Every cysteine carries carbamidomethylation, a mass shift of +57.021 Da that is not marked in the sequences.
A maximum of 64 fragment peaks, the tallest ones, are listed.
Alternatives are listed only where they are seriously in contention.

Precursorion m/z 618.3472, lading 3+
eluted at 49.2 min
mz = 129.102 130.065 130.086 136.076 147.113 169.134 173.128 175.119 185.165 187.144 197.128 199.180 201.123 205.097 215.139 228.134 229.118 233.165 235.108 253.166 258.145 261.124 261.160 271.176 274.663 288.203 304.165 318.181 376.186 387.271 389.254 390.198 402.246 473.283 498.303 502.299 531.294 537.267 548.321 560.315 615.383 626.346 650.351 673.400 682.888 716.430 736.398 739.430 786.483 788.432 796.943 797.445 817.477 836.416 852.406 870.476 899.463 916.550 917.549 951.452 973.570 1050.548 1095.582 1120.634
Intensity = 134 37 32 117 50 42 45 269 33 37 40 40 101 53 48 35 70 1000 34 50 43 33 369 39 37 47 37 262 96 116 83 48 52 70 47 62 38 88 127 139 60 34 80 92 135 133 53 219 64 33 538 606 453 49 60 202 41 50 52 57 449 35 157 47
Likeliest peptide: LFDILRPVYSTPYLR (almost certain, 99%)
Elemental formula: C89H137N21O22; Precursor mass error: -2.7 ppm; From protein: Lipoprotein (VSAL_II0324, B6EQV0); Measured neutral mass: 1852.020 Da; Order taken from the database: P7-V8, S10-T11, P12-Y13
Explained peaks:
| m/z | ion |
|---|---|
| 136.076 | Y immonium |
| 169.134 | internal PV-CO |
| 175.119 | y1 |
| 197.128 | internal PV |
| 201.123 | internal DI-CO |
| 229.118 | internal DI |
| 233.165 | a2 |
| 261.124 | internal PY |
| 261.160 | b2 |
| 271.176 | y2-NH3 |
| 274.663 | y4^2 |
| 288.203 | y2 |
| 376.186 | b3 |
| 498.303 | internal DILR |
| 531.294 | y4-NH3 |
| 548.321 | y4 |
| 626.346 | y10^2 |
| 682.888 | y11^2 |
| 736.398 | y6 |
| 739.430 | y12^2 |
| 788.432 | y13-NH3^2 |
| 796.943 | y13^2 |
| 797.445 | y13^2 13C |
| 870.476 | y14^2 |
| 899.463 | y7 |
| 1095.582 | y9 |
Looks chimeric with: LFGVTTLDVIR (2+, m/z 617.37): b3 318.181, y3 387.271, y4 502.299, y5 615.383, y6 716.430, y7 817.477, y8 916.550, y9 973.570, y10 1120.634

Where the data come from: Source species: Aliivibrio salmonicida LFI1238. The sample: strain: LFI1238; medium: minimal medium with 1% beta-chitin as sole carbon source; time: mid-exponential phase. The digesting enzyme was trypsin. These are HCD spectra acquired on Q Exactive.